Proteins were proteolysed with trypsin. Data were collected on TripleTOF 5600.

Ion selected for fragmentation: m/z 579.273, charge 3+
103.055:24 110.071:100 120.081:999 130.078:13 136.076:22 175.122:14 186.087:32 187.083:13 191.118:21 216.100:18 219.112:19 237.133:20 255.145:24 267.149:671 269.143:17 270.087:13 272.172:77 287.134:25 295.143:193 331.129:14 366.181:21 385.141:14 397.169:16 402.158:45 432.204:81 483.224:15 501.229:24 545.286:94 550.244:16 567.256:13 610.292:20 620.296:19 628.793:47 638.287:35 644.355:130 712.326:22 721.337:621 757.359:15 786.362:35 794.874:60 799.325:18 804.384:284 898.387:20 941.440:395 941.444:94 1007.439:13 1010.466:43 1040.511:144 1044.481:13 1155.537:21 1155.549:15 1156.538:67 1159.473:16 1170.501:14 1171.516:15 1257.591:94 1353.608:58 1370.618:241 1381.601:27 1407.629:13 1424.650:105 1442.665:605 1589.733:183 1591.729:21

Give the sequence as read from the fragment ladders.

The 3+ precursor ion, m/z 579.273, has neutral mass 1734.797 Da.

With water plus a proton (19.018) as the starting point, the y ladder from the C-terminus reads:
y2 272.172: +253.154 = a gap (could be P + R, in either order)
y3 432.204: +160.032 = C(+57.02)
y4 545.286: +113.082 = L/I
y5 644.355: +99.069 = V
y6 804.384: +160.029 = C(+57.02)
y7 941.444: +137.060 = H
y8 1040.511: +99.067 = V
y9 1155.537: +115.026 = D
y11 1370.618: +215.081 = a gap (could be N + T, or Q + S, in either order)
From the final y ion to the whole peptide (MH+): 365.19 = an unresolved gap

b ions in order from the N-terminus, measured from a proton (1.007):
b2 295.143: +294.136 = maybe F + F
b3 366.181: +71.038 = A

What the steps support is (294.136 Da)A(215.081 Da)DVHC(+57.02)VLC(+57.02)(253.154 Da); they leave the rest open. Leu and Ile weigh the same, so both are written L.

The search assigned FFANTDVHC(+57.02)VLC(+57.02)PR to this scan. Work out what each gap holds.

FF accounts for the 294.136 gap (calc. 294.137).
NT accounts for the 215.081 gap (calc. 215.091).
PR accounts for the 253.154 gap (calc. 253.154).
Calculated mass 1734.797 Da; observed 1734.797 Da.

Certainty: near certain, 99%
Labelled peaks: Imm-H 110.07, Imm-F 120.08, AN internal 186.09, FA-CO internal 191.12, FA internal 219.11, VH internal 237.13, y2-NH3+ 255.15, a2+ 267.15, y2+ 272.17, ANT internal 287.13, b2+ 295.14, b3+ 366.18, ANTD internal 402.16, y3+ 432.20, y4+ 545.29, y10++ 628.79, y5+ 644.36, y12-H2O++ 712.33, y12++ 721.34, y13-NH3++ 786.36, y13++ 794.87, y6+ 804.38, y7+ 941.44, y8+ 1040.51, y9+ 1155.54, y11-NH3+ 1353.61, y11+ 1370.62, y12-NH3+ 1424.65